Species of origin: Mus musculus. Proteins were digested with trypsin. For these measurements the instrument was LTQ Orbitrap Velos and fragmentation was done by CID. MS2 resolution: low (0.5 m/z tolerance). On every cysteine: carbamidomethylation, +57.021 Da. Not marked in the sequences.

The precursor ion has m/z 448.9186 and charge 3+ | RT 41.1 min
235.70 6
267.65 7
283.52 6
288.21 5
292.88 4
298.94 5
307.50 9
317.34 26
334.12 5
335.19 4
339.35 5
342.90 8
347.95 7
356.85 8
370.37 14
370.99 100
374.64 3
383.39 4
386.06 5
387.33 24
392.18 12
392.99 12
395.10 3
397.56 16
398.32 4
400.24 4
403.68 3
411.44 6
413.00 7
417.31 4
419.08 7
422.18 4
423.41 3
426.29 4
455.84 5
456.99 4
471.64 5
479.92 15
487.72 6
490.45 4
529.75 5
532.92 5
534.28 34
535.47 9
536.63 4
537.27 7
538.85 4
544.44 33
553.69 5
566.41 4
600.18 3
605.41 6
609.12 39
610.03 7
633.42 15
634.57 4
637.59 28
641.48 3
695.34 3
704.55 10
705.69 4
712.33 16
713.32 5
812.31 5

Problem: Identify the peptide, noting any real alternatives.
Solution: AGENRLAVM(ox)VLR (confidence 0.99)

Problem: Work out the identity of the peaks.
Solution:
288.21: y2
317.34: y5^2+
356.85: b7^2+
370.37: y3-NH3
387.33: y3
479.92: b9^2+
534.28: y4
535.47: y4 isotope
544.44: y9^2+
609.12: y10^2+
633.42: y5
634.57: y5 isotope
637.59: y11^2+
641.48: b6
704.55: y6
705.69: y6 isotope
712.33: b7
713.32: b7 isotope

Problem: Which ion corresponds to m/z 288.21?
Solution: m/z: 288.21 | Ion: y2 | Description: the last 2 residues (LR), charge 1+

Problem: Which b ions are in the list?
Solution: b6, b7 and b9.

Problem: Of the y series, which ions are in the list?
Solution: y2, y3, y4, y5, y6, y9, y10 and y11.